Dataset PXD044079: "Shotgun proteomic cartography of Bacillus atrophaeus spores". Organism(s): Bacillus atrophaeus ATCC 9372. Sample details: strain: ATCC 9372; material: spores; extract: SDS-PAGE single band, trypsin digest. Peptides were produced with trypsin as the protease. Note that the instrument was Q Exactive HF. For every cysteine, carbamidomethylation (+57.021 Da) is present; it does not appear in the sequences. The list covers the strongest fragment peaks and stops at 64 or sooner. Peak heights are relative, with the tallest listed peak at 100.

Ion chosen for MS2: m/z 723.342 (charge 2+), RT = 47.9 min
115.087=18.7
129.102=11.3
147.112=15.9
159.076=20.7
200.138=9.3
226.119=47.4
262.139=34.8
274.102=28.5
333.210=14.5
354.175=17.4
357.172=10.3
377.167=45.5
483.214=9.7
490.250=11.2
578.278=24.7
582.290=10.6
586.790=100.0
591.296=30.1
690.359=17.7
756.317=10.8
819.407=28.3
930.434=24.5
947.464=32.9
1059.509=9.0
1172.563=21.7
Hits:
1. TGDPQQEVTIDDK (0.99)
Formula: C59H96N16O26 | Share of listed intensity explained: 88% | Bond coverage: 10 of 12 | Neutral mass: 1444.669 Da | Residues whose order the peaks leave open: T1-G2, P4-Q5
Marked peaks: y1-H2O (129.102) | y1 (147.112) | b2 (159.076) | int. PQ (226.119) | y2 (262.139) | b3 (274.102) | int. PQQ (354.175) | y3 (377.167) | y4 (490.250) | y10-NH3^2 (578.278) | int. PQQEV (582.290) | y10^2 (586.790) | y5 (591.296) | y6 (690.359) | b7 (756.317) | y7 (819.407) | y8-NH3 (930.434) | y8 (947.464) | y10 (1172.563)